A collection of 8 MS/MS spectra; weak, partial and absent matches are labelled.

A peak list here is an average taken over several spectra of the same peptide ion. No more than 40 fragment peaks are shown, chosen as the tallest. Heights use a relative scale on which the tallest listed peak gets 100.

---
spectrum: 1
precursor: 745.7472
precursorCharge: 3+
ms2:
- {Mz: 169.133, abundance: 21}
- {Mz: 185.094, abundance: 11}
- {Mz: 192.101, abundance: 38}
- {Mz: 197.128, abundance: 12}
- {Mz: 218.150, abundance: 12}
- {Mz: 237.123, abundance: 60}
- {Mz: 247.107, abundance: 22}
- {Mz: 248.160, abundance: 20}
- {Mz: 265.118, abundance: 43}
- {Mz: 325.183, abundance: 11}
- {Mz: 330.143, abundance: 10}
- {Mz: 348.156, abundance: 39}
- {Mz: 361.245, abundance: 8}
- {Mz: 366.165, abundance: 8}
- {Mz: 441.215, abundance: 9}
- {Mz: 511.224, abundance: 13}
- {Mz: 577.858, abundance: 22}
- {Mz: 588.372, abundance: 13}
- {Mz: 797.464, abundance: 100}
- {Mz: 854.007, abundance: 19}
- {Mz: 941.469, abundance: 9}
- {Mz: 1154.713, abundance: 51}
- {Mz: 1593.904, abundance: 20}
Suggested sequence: YTTYIPVQDPKLLDNLLTK
Confidence: 90%
Next best: none close
Modifications: none
Fragment matches: y2+ 248.160 | y3+ 361.245 | y5+ 588.372 | y10+ 1154.713 | y10++ 577.858 | y14++ 797.464 | y15++ 854.007 | b2+ 265.118 | b3+ 366.165 | b2-H2O+ 247.107 | b3-H2O+ 348.156 | a2+ 237.123 | internal PV-CO 169.133 | internal PV 197.128 | internal PVQ 325.183

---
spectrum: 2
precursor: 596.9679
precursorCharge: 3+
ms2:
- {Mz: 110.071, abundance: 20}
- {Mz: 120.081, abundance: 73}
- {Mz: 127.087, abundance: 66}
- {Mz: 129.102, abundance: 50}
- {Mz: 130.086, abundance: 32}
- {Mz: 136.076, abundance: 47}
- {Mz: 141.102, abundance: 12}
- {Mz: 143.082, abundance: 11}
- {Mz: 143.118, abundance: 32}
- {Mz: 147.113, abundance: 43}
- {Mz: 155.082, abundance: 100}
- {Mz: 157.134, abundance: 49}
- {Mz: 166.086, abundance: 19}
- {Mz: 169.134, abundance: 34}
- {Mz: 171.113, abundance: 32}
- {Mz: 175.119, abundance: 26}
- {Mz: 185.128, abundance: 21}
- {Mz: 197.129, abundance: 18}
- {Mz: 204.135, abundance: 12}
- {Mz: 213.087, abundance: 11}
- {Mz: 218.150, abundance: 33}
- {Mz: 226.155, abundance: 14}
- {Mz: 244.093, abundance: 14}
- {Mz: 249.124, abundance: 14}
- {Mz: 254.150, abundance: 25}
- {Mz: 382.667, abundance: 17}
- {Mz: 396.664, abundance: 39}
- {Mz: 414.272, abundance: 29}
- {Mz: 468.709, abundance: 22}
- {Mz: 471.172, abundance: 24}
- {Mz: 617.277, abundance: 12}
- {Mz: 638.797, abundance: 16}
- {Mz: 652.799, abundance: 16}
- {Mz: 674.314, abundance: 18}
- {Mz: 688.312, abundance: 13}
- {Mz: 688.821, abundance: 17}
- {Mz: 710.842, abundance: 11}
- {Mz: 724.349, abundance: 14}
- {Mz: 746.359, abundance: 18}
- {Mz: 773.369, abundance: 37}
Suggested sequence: GPVAAASAEATPATAAPVAK plus a potassium ion in place of a proton (+37.956 Da), site not determined
Confidence: 90%
Next best: none close
Fragment matches: y1+ 147.113 | y2+ 218.150 | y4+ 414.272 | b2+ 155.082 | b3+ 254.150 | y1-H2O+ 129.102 | y1-NH3+ 130.086 | y15-NH3++ 688.821 | y16-NH3++ 724.349 | a2+ 127.087 | a3+ 226.155

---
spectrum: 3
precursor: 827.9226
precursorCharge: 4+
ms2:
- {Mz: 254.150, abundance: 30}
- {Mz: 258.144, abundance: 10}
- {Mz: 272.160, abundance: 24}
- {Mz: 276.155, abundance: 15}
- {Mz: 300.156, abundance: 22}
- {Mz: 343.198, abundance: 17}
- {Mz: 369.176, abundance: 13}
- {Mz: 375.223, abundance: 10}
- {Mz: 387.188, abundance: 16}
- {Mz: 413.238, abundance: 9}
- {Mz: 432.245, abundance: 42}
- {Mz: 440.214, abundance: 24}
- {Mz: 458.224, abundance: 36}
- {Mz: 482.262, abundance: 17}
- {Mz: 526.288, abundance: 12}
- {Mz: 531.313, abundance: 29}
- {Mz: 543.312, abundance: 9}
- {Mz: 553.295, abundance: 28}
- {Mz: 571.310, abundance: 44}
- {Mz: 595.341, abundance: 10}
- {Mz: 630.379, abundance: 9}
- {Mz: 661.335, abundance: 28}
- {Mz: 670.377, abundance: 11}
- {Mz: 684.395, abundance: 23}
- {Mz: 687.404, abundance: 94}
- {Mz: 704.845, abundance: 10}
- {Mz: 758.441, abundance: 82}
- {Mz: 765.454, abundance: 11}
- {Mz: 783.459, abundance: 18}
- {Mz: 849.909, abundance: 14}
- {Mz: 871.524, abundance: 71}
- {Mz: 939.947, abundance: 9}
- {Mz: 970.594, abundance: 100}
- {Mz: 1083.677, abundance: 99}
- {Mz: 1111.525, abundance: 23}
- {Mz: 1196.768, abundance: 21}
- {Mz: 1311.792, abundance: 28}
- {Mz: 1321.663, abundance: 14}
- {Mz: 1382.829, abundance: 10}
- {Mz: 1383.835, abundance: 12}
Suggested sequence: YPLLLDELLDPNTLYQPTATDAYRDELR
Confidence: 60%
Next best: none close
Fragment matches: y14++ 849.909 | y5-H2O+ 670.377 | y19-NH3++ 1111.525

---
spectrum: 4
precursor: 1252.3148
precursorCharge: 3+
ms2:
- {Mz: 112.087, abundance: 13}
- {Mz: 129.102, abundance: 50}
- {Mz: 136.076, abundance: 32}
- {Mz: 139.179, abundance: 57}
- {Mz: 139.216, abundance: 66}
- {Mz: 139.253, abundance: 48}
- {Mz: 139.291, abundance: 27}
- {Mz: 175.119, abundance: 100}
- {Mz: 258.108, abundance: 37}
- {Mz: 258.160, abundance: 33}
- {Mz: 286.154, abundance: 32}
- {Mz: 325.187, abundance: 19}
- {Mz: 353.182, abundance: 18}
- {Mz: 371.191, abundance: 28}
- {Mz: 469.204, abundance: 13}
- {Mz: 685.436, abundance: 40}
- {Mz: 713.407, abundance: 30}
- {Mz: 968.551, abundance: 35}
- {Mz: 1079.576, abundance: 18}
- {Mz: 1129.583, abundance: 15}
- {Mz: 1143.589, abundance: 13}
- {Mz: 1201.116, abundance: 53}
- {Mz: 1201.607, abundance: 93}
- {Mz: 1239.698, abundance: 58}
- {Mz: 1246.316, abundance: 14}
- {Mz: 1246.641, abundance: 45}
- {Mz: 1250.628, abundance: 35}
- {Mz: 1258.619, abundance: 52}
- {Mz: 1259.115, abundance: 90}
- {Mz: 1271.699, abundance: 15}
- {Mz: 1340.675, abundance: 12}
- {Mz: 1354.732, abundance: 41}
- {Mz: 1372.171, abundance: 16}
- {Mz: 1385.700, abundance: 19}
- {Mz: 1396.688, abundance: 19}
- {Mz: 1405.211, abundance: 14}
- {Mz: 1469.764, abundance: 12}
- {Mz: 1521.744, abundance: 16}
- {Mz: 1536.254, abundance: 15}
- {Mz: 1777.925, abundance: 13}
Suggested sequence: WVLASRPHGAPVPENFRLEEDDVATPGEGQVLLR
Confidence: 90%
Next best: none close
Modifications: none
Fragment matches: y1+ 175.119 | y6+ 685.436 | y9+ 968.551 | y12+ 1239.698 | y13+ 1354.732 | y14+ 1469.764 | y20++ 1129.583 | y24++ 1340.675 | b2+ 286.154 | b6+ 713.407 | b12+ 1271.699 | b20++ 1143.589 | b21++ 1201.116 | b22++ 1258.619 | a2+ 258.160 | p-H2O+++ 1246.316 | p-NH3+++ 1246.641 | internal GAPV 325.187 | internal PGEGQ 469.204 | imm(R-NH3) 112.087 | b21++ isotope 1201.607 | b22++ isotope 1259.115

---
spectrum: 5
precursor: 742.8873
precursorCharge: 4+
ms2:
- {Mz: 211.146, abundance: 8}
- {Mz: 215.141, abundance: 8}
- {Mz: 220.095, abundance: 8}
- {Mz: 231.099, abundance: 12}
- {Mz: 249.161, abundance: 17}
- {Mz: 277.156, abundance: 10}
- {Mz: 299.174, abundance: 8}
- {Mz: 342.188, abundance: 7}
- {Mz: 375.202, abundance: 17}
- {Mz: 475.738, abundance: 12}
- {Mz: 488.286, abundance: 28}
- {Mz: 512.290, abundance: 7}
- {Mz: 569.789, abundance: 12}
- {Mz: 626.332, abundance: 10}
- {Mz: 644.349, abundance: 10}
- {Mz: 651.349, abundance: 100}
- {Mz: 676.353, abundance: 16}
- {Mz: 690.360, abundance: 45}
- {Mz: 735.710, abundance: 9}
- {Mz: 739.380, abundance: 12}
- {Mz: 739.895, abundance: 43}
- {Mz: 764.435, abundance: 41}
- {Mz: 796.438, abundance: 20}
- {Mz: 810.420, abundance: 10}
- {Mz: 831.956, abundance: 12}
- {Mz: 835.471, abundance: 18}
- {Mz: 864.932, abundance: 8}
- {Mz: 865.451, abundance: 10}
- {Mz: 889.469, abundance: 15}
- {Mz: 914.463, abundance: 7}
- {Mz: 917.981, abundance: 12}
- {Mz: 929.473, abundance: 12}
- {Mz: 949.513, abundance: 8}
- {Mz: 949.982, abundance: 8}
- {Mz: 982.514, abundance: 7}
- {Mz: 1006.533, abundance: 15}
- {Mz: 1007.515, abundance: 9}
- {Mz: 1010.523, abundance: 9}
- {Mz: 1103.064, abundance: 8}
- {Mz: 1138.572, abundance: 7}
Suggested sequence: YLENPRHVEIQVLADGQGNAIYLAER
Confidence: 99%
Next best: none close
Modifications: none
Fragment matches: y3+ 375.202 | y4+ 488.286 | y5+ 651.349 | y6+ 764.435 | y7+ 835.471 | y8+ 949.513 | y9+ 1006.533 | b2+ 277.156 | b9+ 1138.572 | b9++ 569.789 | b10++ 626.332 | b11++ 690.360 | b12++ 739.895 | b13++ 796.438 | b14++ 831.956 | b15++ 889.469 | b16++ 917.981 | b18++ 1010.523 | b20++ 1103.064 | b20+++ 735.710 | b23+++ 865.451 | a2+ 249.161 | internal NAI 299.174

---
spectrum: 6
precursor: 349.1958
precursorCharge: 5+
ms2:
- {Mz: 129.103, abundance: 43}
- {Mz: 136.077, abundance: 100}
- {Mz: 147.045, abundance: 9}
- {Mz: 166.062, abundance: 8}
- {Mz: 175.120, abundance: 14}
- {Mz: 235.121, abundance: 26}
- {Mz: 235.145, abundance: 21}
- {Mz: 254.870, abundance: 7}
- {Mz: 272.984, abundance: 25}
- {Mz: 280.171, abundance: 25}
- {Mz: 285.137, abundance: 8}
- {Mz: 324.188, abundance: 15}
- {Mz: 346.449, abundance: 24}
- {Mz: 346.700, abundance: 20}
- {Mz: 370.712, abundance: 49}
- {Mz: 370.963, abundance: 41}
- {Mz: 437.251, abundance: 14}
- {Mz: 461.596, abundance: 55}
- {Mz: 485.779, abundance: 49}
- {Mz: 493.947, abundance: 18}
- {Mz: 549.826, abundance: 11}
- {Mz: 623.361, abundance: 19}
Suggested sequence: YVPHFKPGKELRDR
Confidence: 99%
Next best: none close
Modifications: none
Fragment matches: y1+ 175.120 | y4++ 280.171 | y7++ 437.251 | y8++ 485.779 | y8+++ 324.188 | y9++ 549.826 | y10++ 623.361 | y11+++ 461.596 | y12+++ 493.947 | a2+ 235.145 | internal PH 235.121 | internal HF 285.137 | imm(Y) 136.077

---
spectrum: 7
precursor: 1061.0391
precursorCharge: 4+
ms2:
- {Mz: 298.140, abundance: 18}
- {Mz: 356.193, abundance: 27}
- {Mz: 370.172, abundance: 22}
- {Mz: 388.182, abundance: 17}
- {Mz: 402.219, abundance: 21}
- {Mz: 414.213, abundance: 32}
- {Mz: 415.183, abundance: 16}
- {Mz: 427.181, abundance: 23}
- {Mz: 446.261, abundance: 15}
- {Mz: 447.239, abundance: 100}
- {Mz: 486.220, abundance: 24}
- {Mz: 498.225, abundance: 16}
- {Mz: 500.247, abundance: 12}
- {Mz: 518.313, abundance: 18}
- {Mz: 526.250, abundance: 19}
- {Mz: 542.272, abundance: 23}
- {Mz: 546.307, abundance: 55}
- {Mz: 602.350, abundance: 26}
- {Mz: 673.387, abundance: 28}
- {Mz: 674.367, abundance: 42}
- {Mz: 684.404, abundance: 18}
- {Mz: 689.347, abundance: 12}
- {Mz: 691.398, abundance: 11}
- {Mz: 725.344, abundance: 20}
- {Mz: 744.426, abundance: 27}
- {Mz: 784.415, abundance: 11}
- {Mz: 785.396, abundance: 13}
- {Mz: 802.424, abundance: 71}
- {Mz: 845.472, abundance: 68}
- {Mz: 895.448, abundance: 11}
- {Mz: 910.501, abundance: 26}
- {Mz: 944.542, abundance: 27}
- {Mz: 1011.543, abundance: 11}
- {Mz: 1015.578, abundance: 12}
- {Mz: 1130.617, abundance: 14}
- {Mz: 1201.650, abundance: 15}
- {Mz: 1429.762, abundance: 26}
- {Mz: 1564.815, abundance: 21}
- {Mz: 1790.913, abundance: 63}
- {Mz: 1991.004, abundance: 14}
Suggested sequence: VVEVTEQVAESEKAQPEAEVVAQPEPVVEETPEPVAIER
Confidence: 60%
Next best: none close
Fragment matches: y6+ 684.404 | y8+ 910.501 | y9+ 1011.543 | y14+ 1564.815 | y16+ 1790.913 | b7+ 785.396 | y8-NH3++ 447.239 | internal PEA 298.140 | internal PEAE 427.181 | internal PEAEV 526.250

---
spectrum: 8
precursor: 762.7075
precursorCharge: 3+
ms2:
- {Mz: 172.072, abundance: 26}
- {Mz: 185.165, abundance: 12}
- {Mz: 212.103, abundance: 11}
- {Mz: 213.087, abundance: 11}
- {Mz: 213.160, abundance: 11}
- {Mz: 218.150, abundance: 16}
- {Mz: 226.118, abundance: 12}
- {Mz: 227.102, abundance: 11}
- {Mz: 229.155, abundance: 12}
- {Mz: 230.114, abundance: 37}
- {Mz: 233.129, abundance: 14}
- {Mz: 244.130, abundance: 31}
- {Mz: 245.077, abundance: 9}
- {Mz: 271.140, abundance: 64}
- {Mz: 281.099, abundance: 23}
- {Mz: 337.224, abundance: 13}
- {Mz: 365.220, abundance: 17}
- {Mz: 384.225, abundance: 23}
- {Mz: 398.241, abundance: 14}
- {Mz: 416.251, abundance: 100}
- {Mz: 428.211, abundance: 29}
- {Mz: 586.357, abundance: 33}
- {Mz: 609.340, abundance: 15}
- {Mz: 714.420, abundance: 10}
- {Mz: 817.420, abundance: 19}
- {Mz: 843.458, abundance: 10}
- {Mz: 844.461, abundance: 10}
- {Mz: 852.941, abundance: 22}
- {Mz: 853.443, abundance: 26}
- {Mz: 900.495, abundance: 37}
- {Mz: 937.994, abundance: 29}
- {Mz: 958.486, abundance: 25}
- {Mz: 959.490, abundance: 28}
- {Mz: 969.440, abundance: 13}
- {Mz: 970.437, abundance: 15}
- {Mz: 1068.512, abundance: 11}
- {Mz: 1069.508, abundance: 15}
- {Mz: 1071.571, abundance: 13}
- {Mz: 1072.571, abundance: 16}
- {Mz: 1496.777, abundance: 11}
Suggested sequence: VVRVPAYDPEAVAEHAIGMMM
Confidence: 90%
Next best: none close
Modifications: none
Fragment matches: y2+ 281.099 | b8+ 900.495 | b14+ 1496.777 | b15++ 817.420 | b16++ 852.941 | b18++ 937.994 | b16++ isotope 853.443

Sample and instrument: Species sampled: Escherichia coli. Fragmentation used: HCD.